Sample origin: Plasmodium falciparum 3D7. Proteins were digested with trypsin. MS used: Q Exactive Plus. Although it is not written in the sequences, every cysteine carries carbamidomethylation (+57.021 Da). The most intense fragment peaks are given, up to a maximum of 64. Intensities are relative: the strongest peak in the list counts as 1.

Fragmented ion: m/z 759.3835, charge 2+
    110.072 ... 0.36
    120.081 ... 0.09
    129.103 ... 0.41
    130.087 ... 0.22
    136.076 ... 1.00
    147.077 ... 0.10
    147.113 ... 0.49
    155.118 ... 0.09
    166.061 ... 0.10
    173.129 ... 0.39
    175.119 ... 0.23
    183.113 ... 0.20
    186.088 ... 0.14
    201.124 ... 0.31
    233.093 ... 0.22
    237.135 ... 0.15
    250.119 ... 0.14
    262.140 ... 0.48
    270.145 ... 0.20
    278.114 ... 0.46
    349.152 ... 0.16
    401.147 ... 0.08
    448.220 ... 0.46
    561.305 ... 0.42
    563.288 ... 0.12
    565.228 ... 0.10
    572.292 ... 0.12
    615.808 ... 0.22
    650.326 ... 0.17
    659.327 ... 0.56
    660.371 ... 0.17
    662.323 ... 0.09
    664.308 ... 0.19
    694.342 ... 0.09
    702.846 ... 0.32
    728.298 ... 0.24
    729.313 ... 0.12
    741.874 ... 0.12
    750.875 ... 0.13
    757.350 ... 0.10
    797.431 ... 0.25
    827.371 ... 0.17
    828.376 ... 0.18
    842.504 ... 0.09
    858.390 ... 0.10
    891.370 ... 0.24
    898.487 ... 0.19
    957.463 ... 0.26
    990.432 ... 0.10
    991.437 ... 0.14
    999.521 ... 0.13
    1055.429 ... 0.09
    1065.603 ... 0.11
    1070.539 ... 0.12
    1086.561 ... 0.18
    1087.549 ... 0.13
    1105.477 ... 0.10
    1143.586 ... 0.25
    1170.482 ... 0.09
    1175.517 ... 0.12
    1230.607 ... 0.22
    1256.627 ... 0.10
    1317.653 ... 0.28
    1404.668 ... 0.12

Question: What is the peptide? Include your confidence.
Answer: LSSSGSTTHVLWDK [99%]

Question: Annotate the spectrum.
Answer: 659.327 = y12^2, 147.113 = y1, 262.140 = y2, 448.220 = y3, 561.305 = y4, 129.103 = y1-H2O, 173.129 = a2, 110.072 = immonium H, 702.846 = y13^2, 201.124 = b2, 1317.653 = y12, 957.463 = b10, 797.431 = y6, 1143.586 = y10, 1230.607 = y11, 615.808 = y11^2, 130.087 = y1-NH3, 183.113 = b2-H2O, 270.145 = b3-H2O, 898.487 = y7, 1086.561 = y9, 650.326 = y12-H2O^2, 660.371 = y5, 237.135 = int. HV, 750.875 = p-NH3^2, 999.521 = y8, 572.292 = y10^2, 1070.539 = b11, 563.288 = y10-H2O^2, 1404.668 = y13, 1256.627 = b12, 858.390 = b9